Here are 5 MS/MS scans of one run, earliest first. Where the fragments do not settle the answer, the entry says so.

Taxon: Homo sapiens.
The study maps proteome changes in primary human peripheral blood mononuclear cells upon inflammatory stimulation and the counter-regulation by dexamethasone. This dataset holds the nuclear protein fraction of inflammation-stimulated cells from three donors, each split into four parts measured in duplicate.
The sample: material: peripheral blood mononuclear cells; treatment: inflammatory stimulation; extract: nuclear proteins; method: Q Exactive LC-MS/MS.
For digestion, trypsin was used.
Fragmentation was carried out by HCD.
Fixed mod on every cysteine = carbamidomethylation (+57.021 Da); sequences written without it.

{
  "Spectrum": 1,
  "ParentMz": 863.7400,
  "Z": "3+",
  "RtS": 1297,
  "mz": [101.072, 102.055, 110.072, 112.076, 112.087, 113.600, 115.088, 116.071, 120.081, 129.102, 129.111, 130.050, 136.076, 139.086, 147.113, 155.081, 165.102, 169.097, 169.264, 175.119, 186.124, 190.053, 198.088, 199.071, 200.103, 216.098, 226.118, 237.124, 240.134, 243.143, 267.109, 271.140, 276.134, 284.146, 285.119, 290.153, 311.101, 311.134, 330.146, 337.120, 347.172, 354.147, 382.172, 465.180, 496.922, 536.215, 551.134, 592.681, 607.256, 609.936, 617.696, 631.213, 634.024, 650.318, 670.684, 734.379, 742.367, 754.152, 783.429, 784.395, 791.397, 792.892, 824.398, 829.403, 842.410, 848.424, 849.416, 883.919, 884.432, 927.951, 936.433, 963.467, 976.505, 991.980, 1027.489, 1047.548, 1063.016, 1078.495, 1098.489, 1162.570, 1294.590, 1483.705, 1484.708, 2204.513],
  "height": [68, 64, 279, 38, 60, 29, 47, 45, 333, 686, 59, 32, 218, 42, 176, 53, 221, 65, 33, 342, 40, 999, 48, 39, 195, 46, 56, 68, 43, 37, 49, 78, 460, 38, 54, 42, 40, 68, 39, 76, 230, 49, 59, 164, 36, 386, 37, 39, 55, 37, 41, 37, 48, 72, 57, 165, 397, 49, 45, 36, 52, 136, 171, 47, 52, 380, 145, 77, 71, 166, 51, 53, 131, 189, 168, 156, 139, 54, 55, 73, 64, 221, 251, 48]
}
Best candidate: [Acetyl]-M[Oxidation]FQAAGAAQATPSHDAKGGGSSTVQR, firm
Modified residues: acetylation on the N-terminus and oxidation on M1; Error: -2.2 ppm; Matched intensity: 65%; Bonds covered: 17 of 25; Species: Homo sapiens
Identified fragments: 175.12 = y1+, 734.38 = y7+, 791.40 = y8+, 848.42 = y9+, 976.51 = y10+, 1047.55 = y11+, 1162.57 = y12+, 650.32 = y13++, 1483.71 = y15+, 742.37 = y15++, 792.89 = y16++, 927.95 = y19++, 963.47 = y20++, 991.98 = y21++, 1027.49 = y22++, 1063.02 = y23++, 190.05 = b1+, 337.12 = b2+, 465.18 = b3+, 536.22 = b4+, 607.26 = b5+, 243.14 = y4-H2O++, 883.92 = y18-NH3++, 842.41 = precursor-CH4SO+++, 186.12 = internal KG, 200.10 = internal QA, 271.14 = internal QAA, 276.13 = internal FQ, 347.17 = internal FQA, 101.07 = immonium Q, 110.07 = immonium H, 112.09 = immonium R-NH3, 120.08 = immonium F, 129.11 = immonium R, 1484.71 = y15+ 13C

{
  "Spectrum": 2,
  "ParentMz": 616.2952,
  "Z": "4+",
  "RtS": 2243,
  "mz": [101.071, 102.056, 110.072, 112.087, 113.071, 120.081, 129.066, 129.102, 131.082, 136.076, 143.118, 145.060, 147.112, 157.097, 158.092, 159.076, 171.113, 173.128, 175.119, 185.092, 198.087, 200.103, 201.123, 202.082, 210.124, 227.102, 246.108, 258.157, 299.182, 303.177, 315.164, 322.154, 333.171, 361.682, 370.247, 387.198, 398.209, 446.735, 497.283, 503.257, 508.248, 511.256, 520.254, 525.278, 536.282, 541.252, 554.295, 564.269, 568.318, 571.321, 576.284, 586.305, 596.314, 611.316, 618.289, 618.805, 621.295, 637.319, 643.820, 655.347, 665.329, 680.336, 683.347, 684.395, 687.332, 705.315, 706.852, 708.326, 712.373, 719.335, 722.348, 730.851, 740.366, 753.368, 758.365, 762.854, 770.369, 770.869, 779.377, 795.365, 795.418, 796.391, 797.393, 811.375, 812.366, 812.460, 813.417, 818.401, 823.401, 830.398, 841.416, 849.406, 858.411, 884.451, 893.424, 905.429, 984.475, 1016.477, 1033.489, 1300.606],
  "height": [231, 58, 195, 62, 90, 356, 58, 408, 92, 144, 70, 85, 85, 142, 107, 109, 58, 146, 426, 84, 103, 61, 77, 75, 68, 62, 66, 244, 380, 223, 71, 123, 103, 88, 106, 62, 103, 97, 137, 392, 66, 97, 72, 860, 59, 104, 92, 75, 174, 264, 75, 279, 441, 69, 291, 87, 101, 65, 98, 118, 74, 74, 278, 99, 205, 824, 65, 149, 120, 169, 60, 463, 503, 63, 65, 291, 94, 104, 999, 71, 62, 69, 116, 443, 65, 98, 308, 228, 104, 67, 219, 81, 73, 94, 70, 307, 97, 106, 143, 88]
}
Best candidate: RAAPEASGTPSSDAVSRLEEEM[Oxidation]R, good
Modified residues: oxidation on M22; Error: +0.6 ppm; Matched intensity: 47%; Bonds covered: 10 of 22; Species: Homo sapiens
Identified fragments: 175.12 = y1+, 322.15 = y2+, 719.34 = y12++, 762.85 = y13++, 811.38 = y14++, 541.25 = y14+++, 299.18 = b3+, 525.28 = b5+, 596.31 = b6+, 683.35 = b7+, 740.37 = b8+, 841.42 = b9+, 158.09 = y1-NH3+, 258.16 = y2-CH4SO+, 387.20 = y3-CH4SO+, 758.37 = y6-CH4SO+, 687.33 = y12-CH4SO++, 730.85 = y13-CH4SO++, 779.38 = y14-CH4SO++, 508.25 = b5-NH3+, 665.33 = b7-H2O+, 333.17 = b7-H2O++, 361.68 = b8-H2O++, 823.40 = b9-H2O+, 497.28 = a5+, 568.32 = a6+, 655.35 = a7+, 712.37 = a8+, 813.42 = a9+, 246.11 = internal SGT, 102.06 = immonium E, 112.09 = immonium R-NH3

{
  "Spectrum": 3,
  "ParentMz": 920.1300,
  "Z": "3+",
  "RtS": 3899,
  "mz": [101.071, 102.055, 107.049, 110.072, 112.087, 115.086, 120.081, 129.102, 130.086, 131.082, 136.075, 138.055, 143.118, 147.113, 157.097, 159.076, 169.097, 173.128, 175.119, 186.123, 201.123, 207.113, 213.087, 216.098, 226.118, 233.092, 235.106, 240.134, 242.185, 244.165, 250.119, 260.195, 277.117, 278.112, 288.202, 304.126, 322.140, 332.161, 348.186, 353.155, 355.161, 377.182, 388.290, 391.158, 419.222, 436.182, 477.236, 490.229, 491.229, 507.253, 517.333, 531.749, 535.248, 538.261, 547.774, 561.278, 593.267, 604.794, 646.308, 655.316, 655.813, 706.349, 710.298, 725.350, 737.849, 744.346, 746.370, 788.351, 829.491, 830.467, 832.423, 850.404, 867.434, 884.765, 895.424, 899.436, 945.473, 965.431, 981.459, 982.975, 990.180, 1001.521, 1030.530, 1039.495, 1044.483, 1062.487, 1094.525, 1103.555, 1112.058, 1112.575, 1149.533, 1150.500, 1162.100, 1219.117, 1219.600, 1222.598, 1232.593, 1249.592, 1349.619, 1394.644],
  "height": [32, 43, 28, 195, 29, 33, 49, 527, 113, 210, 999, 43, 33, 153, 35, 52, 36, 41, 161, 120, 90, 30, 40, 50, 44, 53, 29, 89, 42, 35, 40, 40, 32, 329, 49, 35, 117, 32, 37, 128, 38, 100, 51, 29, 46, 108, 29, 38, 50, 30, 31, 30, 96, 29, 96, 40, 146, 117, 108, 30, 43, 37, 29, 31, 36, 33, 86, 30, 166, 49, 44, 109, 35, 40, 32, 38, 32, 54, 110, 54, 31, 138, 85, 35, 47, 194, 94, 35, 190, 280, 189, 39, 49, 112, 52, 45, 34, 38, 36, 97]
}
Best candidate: SAYNVYVAERFQ[Deamidated]EAKGDSPQEKLK, tentative; or SAYNVYVAERFQEAKGDSPQ[Deamidated]EKLK, speculative; or SAYNVYVAERFQEAKGDSPQEKLK isolated at M+1, speculative
Species: Homo sapiens
Identified fragments (top candidate): 147.11 = y1+, 260.20 = y2+, 388.29 = y3+, 517.33 = y4+, 1001.52 = y9+, 1112.58 = y19++, 1162.10 = y20++, 1219.12 = y21++, 867.43 = y22+++, 159.08 = b2+, 322.14 = b3+, 436.18 = b4+, 535.25 = b5+, 129.10 = y1-H2O+, 130.09 = y1-NH3+, 242.19 = y2-H2O+, 1103.56 = y19-H2O++, 304.13 = b3-H2O+, 850.40 = b8-H2O+, 899.44 = b16-NH3++, 131.08 = a2+, 507.25 = a5+, 355.16 = internal PQE, 377.18 = internal YNV, 101.07 = immonium Q, 102.06 = immonium E, 112.09 = immonium R-NH3, 120.08 = immonium F, 136.08 = immonium Y

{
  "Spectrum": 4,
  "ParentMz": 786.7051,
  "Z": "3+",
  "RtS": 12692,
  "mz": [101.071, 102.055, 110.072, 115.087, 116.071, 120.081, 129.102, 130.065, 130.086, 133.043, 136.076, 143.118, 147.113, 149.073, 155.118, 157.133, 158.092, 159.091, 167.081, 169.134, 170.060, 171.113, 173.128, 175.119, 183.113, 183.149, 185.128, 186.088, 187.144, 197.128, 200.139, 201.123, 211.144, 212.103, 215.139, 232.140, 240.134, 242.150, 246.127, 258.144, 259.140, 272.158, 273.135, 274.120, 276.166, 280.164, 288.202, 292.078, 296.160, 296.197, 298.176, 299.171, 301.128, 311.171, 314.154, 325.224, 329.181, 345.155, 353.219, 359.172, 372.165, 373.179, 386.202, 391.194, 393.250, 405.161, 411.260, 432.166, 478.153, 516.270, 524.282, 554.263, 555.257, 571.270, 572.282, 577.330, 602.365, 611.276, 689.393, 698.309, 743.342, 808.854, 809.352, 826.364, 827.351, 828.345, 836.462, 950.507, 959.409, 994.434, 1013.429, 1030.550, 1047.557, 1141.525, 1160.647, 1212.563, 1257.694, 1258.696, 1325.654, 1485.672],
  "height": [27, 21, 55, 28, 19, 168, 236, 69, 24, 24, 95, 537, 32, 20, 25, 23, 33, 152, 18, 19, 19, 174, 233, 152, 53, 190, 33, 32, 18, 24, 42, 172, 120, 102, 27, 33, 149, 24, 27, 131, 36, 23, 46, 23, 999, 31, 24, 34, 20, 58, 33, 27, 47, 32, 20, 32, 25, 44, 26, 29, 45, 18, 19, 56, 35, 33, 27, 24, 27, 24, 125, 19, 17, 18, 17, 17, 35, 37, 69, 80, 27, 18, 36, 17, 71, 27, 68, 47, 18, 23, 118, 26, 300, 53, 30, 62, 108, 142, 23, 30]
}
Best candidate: GISLANWMCLAKWESGYN[Deamidated]TR, firm
Modified residues: deamidation on N18; Error: +0.1 ppm; Matched intensity: 59%; Bonds covered: 15 of 19; Species: Homo sapiens
Identified fragments: 175.12 = y1+, 276.17 = y2+, 391.19 = y3+, 611.28 = y5+, 698.31 = y6+, 827.35 = y7+, 1013.43 = y8+, 1141.53 = y9+, 571.27 = y9++, 1212.56 = y10+, 1325.65 = y11+, 1485.67 = y12+, 743.34 = y12++, 808.85 = y13++, 994.43 = y16++, 171.11 = b2+, 258.14 = b3+, 158.09 = y1-NH3+, 259.14 = y2-NH3+, 373.18 = y3-H2O+, 240.13 = b3-H2O+, 353.22 = b4-H2O+, 143.12 = a2+, 157.13 = internal LA-CO, 173.13 = internal IS-CO, 183.11 = internal IS-H2O, 185.13 = internal LA, 186.09 = internal AN, 200.14 = internal AK, 201.12 = internal IS, 246.13 = internal CL-CO, 272.16 = internal SLA, 273.14 = internal NW-CO, 274.12 = internal CL, 292.08 = internal MC, 299.17 = internal LAN, 301.13 = internal NW, 345.16 = internal CLA, 372.17 = internal ANW, 386.20 = internal SLAN, 405.16 = internal MCL, 432.17 = internal NWM, 102.06 = immonium E, 133.04 = immonium C(cam), 136.08 = immonium Y, 159.09 = immonium W

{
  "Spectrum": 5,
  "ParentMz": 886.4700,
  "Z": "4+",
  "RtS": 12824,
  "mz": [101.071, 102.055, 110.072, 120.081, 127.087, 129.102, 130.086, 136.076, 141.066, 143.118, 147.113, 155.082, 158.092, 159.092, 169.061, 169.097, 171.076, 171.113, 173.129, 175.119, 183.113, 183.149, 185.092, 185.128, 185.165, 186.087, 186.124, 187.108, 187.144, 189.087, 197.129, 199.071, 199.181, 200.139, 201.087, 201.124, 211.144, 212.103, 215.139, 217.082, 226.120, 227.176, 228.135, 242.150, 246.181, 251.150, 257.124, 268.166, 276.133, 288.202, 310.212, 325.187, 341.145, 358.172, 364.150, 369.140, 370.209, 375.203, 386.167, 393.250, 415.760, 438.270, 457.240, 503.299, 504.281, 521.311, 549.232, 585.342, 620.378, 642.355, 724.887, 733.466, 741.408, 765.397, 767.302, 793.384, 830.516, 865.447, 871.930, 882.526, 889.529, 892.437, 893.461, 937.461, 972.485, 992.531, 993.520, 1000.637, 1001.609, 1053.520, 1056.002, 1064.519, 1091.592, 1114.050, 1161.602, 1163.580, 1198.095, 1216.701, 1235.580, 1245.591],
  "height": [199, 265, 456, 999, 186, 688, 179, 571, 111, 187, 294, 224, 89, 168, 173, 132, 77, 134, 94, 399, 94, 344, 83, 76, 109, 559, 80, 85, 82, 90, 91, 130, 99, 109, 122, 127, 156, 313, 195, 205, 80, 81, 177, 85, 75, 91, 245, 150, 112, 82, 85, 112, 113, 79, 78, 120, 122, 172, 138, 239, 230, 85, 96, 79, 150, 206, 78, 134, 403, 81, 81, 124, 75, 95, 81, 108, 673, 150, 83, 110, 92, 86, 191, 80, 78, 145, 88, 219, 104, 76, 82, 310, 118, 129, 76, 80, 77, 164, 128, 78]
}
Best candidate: ANAEYMSPSGKVPFIHVGNQVVSELGPIVQFVK isolated at M+1, good
Modified residues: none; Matched intensity: 73%; Bonds covered: 17 of 32; Species: Homo sapiens
Identified fragments: 147.11 = y1+, 246.18 = y2+, 393.25 = y3+, 197.13 = y3++, 521.31 = y4+, 620.38 = y5+, 733.47 = y6+, 830.52 = y7+, 415.76 = y7++, 1000.64 = y9+, 1216.70 = y11+, 186.09 = b2+, 257.12 = b3+, 386.17 = b4+, 549.23 = b5+, 767.30 = b7+, 1235.58 = b12+, 1064.52 = b20++, 1114.05 = b21++, 1163.58 = b22++, 129.10 = y1-H2O+, 130.09 = y1-NH3+, 503.30 = y4-H2O+, 504.28 = y4-NH3+, 169.06 = b2-NH3+, 369.14 = b4-NH3+, 1056.00 = b20-NH3++, 1198.10 = b23-H2O++, 158.09 = a2+, 358.17 = a4+, 127.09 = internal GP-CO, 143.12 = internal LG-CO, 155.08 = internal GP, 169.10 = internal VS-H2O, 171.11 = internal LG, 183.15 = internal PI-CO, 185.09 = internal SP, 186.12 = internal GK, 187.11 = internal VS, 189.09 = internal SE-CO, 199.07 = internal SE-H2O, 200.14 = internal QV-CO, 201.09 = internal AE, 211.14 = internal PI, 217.08 = internal SE, 228.14 = internal QV, 251.15 = internal IH, 268.17 = internal LGP, 276.13 = internal QF, 310.21 = internal PIV, 364.15 = internal AEY, 370.21 = internal PSGK, 375.20 = internal VQF, 438.27 = internal PIVQ, 585.34 = internal PIVQF, 101.07 = immonium Q, 102.06 = immonium E, 110.07 = immonium H, 120.08 = immonium F, 136.08 = immonium Y